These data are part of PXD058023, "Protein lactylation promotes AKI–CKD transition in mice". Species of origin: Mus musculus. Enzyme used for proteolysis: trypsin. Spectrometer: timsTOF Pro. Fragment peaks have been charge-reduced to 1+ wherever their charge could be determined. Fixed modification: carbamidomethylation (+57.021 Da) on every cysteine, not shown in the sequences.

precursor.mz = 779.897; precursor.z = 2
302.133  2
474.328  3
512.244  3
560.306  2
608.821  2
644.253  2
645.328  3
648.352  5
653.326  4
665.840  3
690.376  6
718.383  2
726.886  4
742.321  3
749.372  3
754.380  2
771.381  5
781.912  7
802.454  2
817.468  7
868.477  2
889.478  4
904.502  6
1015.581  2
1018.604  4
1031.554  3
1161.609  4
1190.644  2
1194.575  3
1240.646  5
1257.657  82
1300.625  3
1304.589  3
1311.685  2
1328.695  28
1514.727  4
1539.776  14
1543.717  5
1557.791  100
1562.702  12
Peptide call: TEAPEDVDLDLK[+86.0368]K, 30% / TEAPEDVDLDLKK[+86.0368], 10%
These differ only in where the modification sits.
Fragment annotation (best match): 1257.66: y10+, 1328.70: y11+, 817.47: y6+, 771.38: precursor-NH3++, 1240.65: y10-NH3+, 1031.55: y8+, 474.33: y3+, 742.32: b7+, 302.13: b3+, 1311.69: y11-NH3+